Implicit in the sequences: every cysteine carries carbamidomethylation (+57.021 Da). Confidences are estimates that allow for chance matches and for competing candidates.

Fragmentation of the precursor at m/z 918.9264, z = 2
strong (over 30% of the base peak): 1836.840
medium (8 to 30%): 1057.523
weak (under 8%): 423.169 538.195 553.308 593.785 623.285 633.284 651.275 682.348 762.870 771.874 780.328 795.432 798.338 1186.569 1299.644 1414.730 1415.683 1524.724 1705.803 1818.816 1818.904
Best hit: MYQDIEFDLESYKR
Probability: 0.99
Elemental formula: C82H121N19O27S
Theoretical neutral mass: 1835.8400 Da
Share of listed intensity explained: 93%
Cleavages seen: 9 of 13
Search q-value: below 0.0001
Stretches of unproven order: F7-D8, S11-R14
Ion assignments: 423.169 = b3, 538.195 = b4, 553.308 = y4, 593.785 = y9^2+, 623.285 = a5, 651.275 = b5, 682.348 = y5, 762.870 = y12-18^2+, 771.874 = y12^2+, 780.328 = b6, 795.432 = y6, 1057.523 = y8, 1186.569 = y9, 1299.644 = y10, 1524.724 = y12-18, 1705.803 = y13, 1836.840 = p

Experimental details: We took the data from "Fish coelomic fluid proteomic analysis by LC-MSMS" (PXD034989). Protease: trypsin. Analysis was carried out on timsTOF Pro.